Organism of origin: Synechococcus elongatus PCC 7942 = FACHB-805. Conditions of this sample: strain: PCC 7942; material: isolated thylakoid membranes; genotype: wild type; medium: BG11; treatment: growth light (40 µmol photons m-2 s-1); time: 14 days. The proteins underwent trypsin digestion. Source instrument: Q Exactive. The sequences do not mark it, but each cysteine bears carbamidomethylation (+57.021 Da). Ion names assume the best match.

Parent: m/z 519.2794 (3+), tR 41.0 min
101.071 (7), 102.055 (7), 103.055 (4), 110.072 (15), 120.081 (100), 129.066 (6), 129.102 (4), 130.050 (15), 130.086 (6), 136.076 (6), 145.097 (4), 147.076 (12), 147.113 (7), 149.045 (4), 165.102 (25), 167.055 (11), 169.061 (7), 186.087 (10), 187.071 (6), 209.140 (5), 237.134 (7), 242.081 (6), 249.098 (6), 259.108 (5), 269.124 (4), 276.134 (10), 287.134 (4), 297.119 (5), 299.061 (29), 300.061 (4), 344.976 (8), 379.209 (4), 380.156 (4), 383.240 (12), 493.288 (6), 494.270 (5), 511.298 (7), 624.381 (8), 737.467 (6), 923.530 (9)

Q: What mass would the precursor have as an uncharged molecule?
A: The value is 1554.816 Da, the product of (m/z − 1.00728) and 3.

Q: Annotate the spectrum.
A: y_1 = 147.113 | y_3 = 383.240 | y_4 = 511.298 | y_5 = 624.381 | y_6 = 737.467 | y_8 = 923.530 | b_2 = 276.134 | y_1-H2O = 129.102 | y_1-NH3 = 130.086 | y_4-H2O = 493.288 | y_4-NH3 = 494.270 | b_2-NH3 = 259.108 | AG internal = 129.066 | GE-H2O internal = 169.061 | QG internal = 186.087 | GE internal = 187.071 | HV-CO internal = 209.140 | HV internal = 237.134 | GQT-H2O internal = 269.124 | GQT internal = 287.134 | IQH internal = 379.209 | imm Q = 101.071 | imm E = 102.055 | imm H = 110.072 | imm F = 120.081

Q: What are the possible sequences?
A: FQGQTAGELIQHVK
ID confidence: confident

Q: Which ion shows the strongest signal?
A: At m/z 120.081 the ion is imm F, which denotes the immonium ion of phenylalanine.